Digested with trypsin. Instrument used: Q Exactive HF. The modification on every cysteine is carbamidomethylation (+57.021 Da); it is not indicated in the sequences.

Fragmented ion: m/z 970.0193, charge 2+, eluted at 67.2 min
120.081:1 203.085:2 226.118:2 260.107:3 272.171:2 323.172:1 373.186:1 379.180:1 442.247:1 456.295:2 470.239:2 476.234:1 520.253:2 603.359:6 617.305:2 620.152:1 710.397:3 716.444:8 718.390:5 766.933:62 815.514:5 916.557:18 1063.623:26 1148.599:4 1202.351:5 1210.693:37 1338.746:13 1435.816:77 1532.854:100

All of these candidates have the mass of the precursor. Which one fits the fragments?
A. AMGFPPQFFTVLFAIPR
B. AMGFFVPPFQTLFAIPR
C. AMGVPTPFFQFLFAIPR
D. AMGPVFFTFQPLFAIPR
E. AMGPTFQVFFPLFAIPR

The peptide is AMGFPPQFFTVLFAIPR (A). b and y ions that find a matching peak: 14 for A, 8 for B, 6 for C, 6 for D and 6 for E.

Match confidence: 99%
Peak annotations:
120.081 F immonium
203.085 b2
226.118 PQ internal
260.107 b3
272.171 y2
323.172 PPQ internal
373.186 PQF internal
456.295 y4
470.239 FPPQ internal
520.253 PQFF internal
603.359 y5
617.305 PPQFF internal
716.444 y6
766.933 y13++
815.514 y7
916.557 y8
1063.623 y9
1210.693 y10
1338.746 y11
1435.816 y12
1532.854 y13